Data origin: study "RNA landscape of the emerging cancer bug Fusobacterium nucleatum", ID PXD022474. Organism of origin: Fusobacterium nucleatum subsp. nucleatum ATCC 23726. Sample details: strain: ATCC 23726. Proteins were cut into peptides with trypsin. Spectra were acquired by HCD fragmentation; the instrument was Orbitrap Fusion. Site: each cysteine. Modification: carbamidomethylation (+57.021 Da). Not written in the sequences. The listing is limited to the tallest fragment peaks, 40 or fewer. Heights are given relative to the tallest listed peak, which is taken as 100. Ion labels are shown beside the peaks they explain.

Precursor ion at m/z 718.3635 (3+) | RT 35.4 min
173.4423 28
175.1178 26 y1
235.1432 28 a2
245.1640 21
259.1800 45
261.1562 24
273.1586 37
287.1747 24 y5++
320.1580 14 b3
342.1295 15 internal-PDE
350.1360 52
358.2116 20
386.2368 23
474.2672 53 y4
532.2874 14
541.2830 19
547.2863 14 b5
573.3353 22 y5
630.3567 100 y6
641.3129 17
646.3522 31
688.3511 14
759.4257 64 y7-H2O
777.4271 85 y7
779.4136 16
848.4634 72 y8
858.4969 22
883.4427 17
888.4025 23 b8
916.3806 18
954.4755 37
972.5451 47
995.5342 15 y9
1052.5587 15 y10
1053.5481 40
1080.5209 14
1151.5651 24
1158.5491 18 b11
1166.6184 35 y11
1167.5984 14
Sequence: YVGLNPDEVNGFAFGVGIER
Probability correct: 99%
Other contenders: none close
Modifications: none
Elemental formula: C98H145N25O30
Calculated monoisotopic mass: 2152.0589 Da
Matched intensity: 51%
Bonds covered: 12 of 19
Protein match: Phenylalanine--tRNA ligase alpha subunit (pheS, Q8RHB4)
Species: Fusobacterium nucleatum
Neutral mass: 2152.069 Da